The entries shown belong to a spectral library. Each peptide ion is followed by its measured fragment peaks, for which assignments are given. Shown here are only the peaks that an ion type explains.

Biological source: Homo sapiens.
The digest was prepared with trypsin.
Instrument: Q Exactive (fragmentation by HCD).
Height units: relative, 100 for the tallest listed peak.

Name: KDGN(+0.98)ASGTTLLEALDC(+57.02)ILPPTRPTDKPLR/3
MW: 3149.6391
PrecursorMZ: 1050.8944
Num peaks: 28
175.1189 21 y1
185.1283 10 internal AL
226.1186 14 b2-H2O
227.1022 8 b2-NH3
244.1292 15 b2
385.2552 6 y3
398.1663 13 b4-H2O
416.1771 59 b4
487.2141 7 b5
513.3507 100 y4
574.2485 7 b6
639.3702 23 y11++
832.4693 32 y14++
982.0435 10 y17++
1041.5350 6 b11-H2O
1044.8862 17 precursor-H2O+++
1103.1094 11 y19++
1159.6537 9 y20++
1210.1808 8 y21++
1260.7097 12 y22++
1289.2139 12 y23++
1319.6617 20 b25++
1332.7297 22 y24++
1359.7355 6 y25-NH3++
1368.2407 50 y25++
1425.7565 7 y26++
1454.2698 14 y27++
1487.7240 7 b15
ID confidence: 0.98